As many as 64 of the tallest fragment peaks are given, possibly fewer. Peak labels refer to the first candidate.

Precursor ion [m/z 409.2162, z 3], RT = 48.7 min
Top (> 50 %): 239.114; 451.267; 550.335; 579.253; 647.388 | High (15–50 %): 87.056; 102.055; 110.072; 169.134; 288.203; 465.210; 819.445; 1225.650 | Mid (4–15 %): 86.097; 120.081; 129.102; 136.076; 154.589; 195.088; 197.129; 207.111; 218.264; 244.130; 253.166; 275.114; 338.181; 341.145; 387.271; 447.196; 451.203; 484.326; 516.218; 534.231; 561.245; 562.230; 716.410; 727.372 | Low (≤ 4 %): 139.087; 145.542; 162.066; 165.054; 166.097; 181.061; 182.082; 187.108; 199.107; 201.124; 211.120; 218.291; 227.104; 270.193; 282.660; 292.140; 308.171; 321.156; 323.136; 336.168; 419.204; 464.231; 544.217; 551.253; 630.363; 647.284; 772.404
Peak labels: 182.082 = y1+ | 338.181 = y2+ | 451.267 = y3+ | 550.335 = y4+ | 647.388 = y5+ | 239.114 = b2+ | 336.168 = b3+ | 465.210 = b4+ | 579.253 = b5+ | 321.156 = y2-NH3+ | 630.363 = y5-NH3+ | 447.196 = b4-H2O+ | 561.245 = b5-H2O+ | 562.230 = b5-NH3+ | 211.120 = a2+ | 308.171 = a3+ | 169.134 = PV-CO internal | 197.129 = PV internal | 199.107 = TP internal | 227.104 = PE internal | 270.193 = IR internal | 323.136 = PEN-H2O internal | 341.145 = PEN internal | 86.097 = imm(L/I) | 87.056 = imm(N) | 102.055 = imm(E) | 110.072 = imm(H) | 136.076 = imm(Y)
Top candidate: HTPENPVIRY [99%]
Mods: none
Elemental formula: C55H84N16O16
Mass error: +1.3 ppm
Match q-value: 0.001
Taxon: Homo sapiens
Neutral mass: 1224.627 Da
Order taken from the database: H1-T2

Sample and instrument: The specimen is from Homo sapiens. Conditions of this sample: extract: MHC class I immunoprecipitated peptides. Data were acquired on peptides that had not been treated with a protease. The instrument in this experiment was orbitrap.